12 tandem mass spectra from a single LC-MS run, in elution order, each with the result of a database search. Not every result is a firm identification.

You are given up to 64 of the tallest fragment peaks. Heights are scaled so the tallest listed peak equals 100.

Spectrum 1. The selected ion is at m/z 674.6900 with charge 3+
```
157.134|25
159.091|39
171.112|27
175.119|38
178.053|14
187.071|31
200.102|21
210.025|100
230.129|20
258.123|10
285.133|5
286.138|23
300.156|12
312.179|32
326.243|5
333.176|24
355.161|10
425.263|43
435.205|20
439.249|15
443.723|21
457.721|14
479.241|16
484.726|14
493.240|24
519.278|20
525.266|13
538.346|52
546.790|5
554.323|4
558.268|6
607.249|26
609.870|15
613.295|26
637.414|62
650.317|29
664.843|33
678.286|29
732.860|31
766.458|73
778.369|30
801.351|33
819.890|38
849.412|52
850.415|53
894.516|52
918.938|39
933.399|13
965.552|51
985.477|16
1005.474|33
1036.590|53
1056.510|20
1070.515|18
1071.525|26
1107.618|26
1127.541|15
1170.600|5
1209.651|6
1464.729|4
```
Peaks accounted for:
175.119  y1 +R
312.179  y2 +H
425.263  y3 +L
538.346  y4 +L
637.414  y5 +V
766.458  y6 +E
894.516  y7 +Q
965.552  y8 +A
1036.590  y9 +A
1107.618  y10 +A
554.323  y10++
258.123  b2 +WA
558.268  b5 +GKD
801.351  b7 +EN
457.721  b8++ +I
985.477  b9 +A
493.240  b9++
1056.510  b10 +A
1127.541  b11 +A
439.249  y7-NH3++
484.726  b9-NH3++
230.129  a2
200.102  AQ internal
326.243  VLL internal
159.091  immonium W
Putative IDs:
- WAGKDENIAAAQEVLLHR at M+1 (99%)
Calculated monoisotopic mass: 2020.0490 Da; Source protein: Fructose-bisphosphate aldolase 1 (aldo-1, P54216); Location: 316-333; Residues the ladder does not order: W1-A2, G3-D5, E6-N7

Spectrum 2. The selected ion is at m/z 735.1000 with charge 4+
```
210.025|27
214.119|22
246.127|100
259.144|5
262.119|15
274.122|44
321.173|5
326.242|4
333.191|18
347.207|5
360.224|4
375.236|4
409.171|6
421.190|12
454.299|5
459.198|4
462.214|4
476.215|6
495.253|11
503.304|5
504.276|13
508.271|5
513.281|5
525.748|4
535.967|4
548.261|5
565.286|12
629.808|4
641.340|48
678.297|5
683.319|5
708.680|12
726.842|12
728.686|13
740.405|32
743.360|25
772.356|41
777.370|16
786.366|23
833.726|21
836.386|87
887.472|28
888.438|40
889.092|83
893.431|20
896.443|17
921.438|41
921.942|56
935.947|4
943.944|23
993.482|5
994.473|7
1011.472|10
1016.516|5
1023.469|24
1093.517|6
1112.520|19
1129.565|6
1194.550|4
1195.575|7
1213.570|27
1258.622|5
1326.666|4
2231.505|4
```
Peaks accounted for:
375.236  y3 +LSR
504.276  y4 +E
641.340  y5 +H
321.173  y5++
740.405  y6 +V
887.472  y7 +F
508.271  y8++ +Q
1129.565  y9 +N
565.286  y9++
1258.622  y10 +E
629.808  y10++
786.366  y13++ +SPE
943.944  y16++ +SID
993.482  y17++ +V
1194.550  y21++
888.438  y23+++ +FQ
274.122  b2 +C(+57.02)L
421.190  b3 +F
476.215  b8++
525.748  b9++ +V
683.319  b12++ +SID
726.842  b13++ +S
921.438  b24+++
777.370  y13-H2O++
246.127  a2
Putative IDs:
- C(+57.02)LFQGAHHVSIDSPEENQFVHELSR at M+1 (99%)
Calculated monoisotopic mass: 2935.3671 Da; Source protein: C-type lectin domain-containing protein (clec-1, Q22966); Location: 54-78; Residues the ladder does not order: C1-L2, G5-H8, S10-D12, P14-E15, L23-S24

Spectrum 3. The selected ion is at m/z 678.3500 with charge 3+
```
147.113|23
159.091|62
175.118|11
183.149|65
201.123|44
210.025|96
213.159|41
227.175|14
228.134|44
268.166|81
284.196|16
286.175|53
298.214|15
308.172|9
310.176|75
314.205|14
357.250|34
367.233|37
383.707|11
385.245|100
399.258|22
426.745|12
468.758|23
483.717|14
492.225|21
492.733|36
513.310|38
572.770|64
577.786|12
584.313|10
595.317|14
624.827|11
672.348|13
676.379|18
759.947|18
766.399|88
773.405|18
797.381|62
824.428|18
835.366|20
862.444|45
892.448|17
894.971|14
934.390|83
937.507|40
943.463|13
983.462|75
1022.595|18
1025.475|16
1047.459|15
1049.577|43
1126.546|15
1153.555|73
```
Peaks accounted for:
147.113  y1 +K
310.176  y2 +Y
595.317  y4 +RE
797.381  y6 +SD
983.462  y7 +W
492.225  y7++
1153.555  y9 +GL
766.399  b6
383.707  b6++
468.758  b8++ +IG
1049.577  b9 +L
943.463  b15++
483.717  y7-NH3++
624.827  y10-H2O++
862.444  b7-NH3
672.348  p-NH3+++
284.196  IGL internal
159.091  immonium W
Putative IDs:
- TQRPPWIGLWSDREYK at M+1 (99%)
Calculated monoisotopic mass: 2031.0326 Da; Source protein: Complex I-B14.7 (nduf-11, Q17512); Location: 14-29; Residues the ladder does not order: T1-W6, S11-D12, R13-E14

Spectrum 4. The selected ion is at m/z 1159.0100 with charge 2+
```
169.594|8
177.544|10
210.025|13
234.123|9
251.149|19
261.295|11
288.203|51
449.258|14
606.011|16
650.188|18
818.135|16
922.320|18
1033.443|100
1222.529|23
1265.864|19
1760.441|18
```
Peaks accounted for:
288.203  y2 +LR
1222.529  y10
1033.443  y17++
251.149  b2 +LH
Putative IDs:
- LHPEDFAFHMAEC(+57.02)EQADLR at M+1 (60%)

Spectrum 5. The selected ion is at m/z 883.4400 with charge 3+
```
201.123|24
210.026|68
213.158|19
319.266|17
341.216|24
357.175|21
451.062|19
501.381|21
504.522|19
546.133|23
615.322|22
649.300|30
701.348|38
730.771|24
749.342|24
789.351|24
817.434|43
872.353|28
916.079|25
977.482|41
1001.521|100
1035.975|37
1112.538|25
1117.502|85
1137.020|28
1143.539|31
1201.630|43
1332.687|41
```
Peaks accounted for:
1001.521  y9
1201.630  y11 +SL
1332.687  y12 +M
701.348  b6
1143.539  b10
201.123  y2-NH3
649.300  b12-H2O++
357.175  QEV internal
Putative IDs:
- TRQEVSPTDETAMSLDDIQAQIAK at M+1 (60%)

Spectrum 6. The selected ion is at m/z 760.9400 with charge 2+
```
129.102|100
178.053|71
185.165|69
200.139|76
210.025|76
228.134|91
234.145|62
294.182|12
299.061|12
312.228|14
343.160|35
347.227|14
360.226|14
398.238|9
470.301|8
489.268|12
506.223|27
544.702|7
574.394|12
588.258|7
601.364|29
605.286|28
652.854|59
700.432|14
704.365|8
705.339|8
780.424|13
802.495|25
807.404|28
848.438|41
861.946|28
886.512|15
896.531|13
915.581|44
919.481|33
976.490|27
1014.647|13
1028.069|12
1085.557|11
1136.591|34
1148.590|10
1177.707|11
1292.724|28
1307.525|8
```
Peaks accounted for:
234.145  y2 +SK
347.227  y3 +I
574.394  y5 +KV
802.495  y7 +LD
915.581  y8 +L
1014.647  y9 +V
1177.707  y10 +Y
1292.724  y11 +D
228.134  b2 +NL
343.160  b3 +D
506.223  b4 +Y
605.286  b5 +V
129.102  y1-H2O
588.258  b5-NH3
200.139  a2
Putative IDs:
- NLDYVLLDKVISK at M+1 (99%)
Calculated monoisotopic mass: 1518.8657 Da; Source protein: Fatty acid synthase (fasn-1, P91871); Location: 1380-1392; Residues the ladder does not order: N1-L2, L7-D8, K9-V10, S12-K13

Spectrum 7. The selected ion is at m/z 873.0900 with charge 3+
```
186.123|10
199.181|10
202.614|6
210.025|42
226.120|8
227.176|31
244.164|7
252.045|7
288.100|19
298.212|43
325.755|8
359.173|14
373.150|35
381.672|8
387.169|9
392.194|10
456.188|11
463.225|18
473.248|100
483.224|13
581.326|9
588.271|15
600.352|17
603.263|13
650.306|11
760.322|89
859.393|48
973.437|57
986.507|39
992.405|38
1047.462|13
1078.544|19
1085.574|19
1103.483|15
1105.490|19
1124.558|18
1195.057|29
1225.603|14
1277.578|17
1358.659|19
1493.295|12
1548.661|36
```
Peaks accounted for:
473.248  y4
588.271  y5 +D
760.322  y7 +GD
859.393  y8 +V
973.437  y9 +N
373.150  b3 +ADW
986.507  b9
1085.574  b10 +V
359.173  y3-NH3
226.120  PGA internal
Putative IDs:
- ADWIKPGAFVIDC(+57.02)GINVGDDPNSR at M+1 (90%)
Calculated monoisotopic mass: 2615.2438 Da; Source protein: C-1-tetrahydrofolate synthase, cytoplasmic (dao-3, Q21285); Location: 226-249; Residues the ladder does not order: A1-W3, I4-F9, I11-I15, G18-D19, P21-R24

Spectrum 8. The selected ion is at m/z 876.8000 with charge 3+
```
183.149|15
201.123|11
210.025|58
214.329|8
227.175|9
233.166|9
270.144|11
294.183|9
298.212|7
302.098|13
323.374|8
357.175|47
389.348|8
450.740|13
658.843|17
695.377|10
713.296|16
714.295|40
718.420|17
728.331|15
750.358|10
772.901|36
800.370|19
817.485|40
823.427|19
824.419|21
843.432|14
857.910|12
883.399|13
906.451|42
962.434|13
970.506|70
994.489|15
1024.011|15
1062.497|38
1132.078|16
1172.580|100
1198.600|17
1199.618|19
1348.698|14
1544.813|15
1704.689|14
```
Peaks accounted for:
823.427  y7
970.506  y8 +F
1198.600  y10 +DI
1024.011  y18++
843.432  y23+++
718.420  b7
817.485  b8 +V
658.843  b13++
1544.813  b15 +LD
772.901  b15++
Putative IDs:
- VGPITLHVPSGEELDIFDAAQKYK at M+1 (90%)
Calculated monoisotopic mass: 2626.3643 Da; Source protein: Cytoplasmic aconitate hydratase (aco-1, Q23500); Location: 735-758; Residues the ladder does not order: G2-L6, P9-E13, D18-K24

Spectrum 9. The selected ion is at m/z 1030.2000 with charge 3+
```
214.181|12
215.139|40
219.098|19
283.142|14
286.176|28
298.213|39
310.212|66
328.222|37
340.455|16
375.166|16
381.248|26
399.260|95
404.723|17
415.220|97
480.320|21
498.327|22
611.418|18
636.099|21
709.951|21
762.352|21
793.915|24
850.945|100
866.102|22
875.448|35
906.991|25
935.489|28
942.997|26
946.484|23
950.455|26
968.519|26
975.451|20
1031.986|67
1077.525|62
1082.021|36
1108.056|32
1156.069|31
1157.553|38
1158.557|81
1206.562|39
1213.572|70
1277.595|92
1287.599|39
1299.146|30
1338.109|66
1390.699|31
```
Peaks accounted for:
219.098  y2 +AE
415.220  y4 +PV
1157.553  y21++
215.139  b2 +IT
328.222  b3 +I
399.260  b4 +A
611.418  b6 +IV
310.212  b3-H2O
381.248  b4-H2O
286.176  TIA internal
298.213  IAI internal
Putative IDs:
- ITIAIVYPYSQPTHTGYLTHATMLPVAE at M+1 (85%)
Calculated monoisotopic mass: 3086.5787 Da; Source protein: tRNA (adenine(58)-N(1))-methyltransferase catalytic subunit TRMT61A (CELE_W02A11.1, G5EGR8); Location: 285-312; Residues the ladder does not order: I1-T2, I5-V6, P8-L24, P25-V26, A27-E28

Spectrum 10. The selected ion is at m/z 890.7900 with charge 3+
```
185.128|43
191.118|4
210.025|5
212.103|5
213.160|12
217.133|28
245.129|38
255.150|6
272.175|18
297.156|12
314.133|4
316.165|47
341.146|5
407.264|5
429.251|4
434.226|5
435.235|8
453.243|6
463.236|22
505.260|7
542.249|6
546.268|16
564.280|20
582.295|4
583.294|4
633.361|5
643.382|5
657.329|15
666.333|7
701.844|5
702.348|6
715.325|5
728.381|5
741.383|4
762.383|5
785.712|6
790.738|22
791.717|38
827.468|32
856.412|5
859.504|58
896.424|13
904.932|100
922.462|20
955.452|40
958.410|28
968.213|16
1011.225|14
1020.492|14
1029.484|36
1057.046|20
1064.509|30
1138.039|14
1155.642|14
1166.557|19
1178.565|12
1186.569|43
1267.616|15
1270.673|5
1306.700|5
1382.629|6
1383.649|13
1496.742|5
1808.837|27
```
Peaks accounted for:
434.226  y4
505.260  y5 +A
633.361  y6 +K
1166.557  y10
1267.616  y11 +T
1382.629  y12 +D
856.412  y15++ +ESL
1808.837  y16 +P
904.932  y16++
955.452  y17++ +T
1064.509  y19++ +AF
1138.039  y20++ +F
1186.569  y21++ +P
185.128  b2 +AL
896.424  y16-NH3++
1020.492  y18-NH3++
314.133  PES internal
316.165  PFA internal
429.251  LPFA internal
463.236  PFAF internal
542.249  PESLD internal
564.280  PFAFT internal
Putative IDs:
- ALLPFAFTPESLDTFEQEKASEAK at M+1 (99%)
Calculated monoisotopic mass: 2668.3272 Da; Source protein: Cytidine deaminase (cdd-2, Q20628); Location: 127-150; Residues the ladder does not order: A1-L2, A6-F7, E10-L12, F15-E18, S21-K24

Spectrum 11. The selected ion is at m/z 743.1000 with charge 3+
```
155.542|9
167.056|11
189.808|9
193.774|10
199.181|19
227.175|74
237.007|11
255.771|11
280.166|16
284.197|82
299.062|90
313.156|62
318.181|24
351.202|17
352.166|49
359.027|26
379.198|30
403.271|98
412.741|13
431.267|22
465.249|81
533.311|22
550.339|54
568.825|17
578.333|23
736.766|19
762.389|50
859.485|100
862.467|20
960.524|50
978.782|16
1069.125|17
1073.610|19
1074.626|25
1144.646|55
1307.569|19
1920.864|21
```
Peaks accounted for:
762.389  y6
960.524  y8 +VV
1073.610  y9 +I
1144.646  y10 +A
859.485  y15++
379.198  b4-NH3
284.197  VAI internal
Putative IDs:
- QPVAIPSYLIAIVVGC(+57.02)LEKR at M+1 (90%)
Calculated monoisotopic mass: 2225.2606 Da; Source protein: Peptidase M1 leukotriene A4 hydrolase/aminopeptidase C-terminal domain-containing protein (ltah-1.2, O44183); Location: 197-216; Residues the ladder does not order: Q1-I5, P6-I10, G15-R20

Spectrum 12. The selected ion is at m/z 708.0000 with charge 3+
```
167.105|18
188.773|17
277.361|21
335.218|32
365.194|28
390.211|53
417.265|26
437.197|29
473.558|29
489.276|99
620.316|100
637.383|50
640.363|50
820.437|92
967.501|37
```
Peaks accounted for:
390.211  y3 +SQR
489.276  y4 +V
620.316  y5 +M
820.437  y7 +LS
967.501  y8 +F
Putative IDs:
- YDTMVC(+57.02)AALEFLSMVSQR at M+1 (90%)
Calculated monoisotopic mass: 2119.9741 Da; Source protein: Exportin-2 (xpo-2, Q965V4); Location: 304-321; Residues the ladder does not order: Y1-E10, L12-S13, S16-R18

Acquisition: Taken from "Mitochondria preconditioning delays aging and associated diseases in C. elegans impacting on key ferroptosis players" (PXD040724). Organism: Caenorhabditis elegans. Sample conditions: material: whole worms; extract: tryptic digest of worm lysate. For digestion, trypsin was used. The experiment used Q Exactive as its mass spectrometer.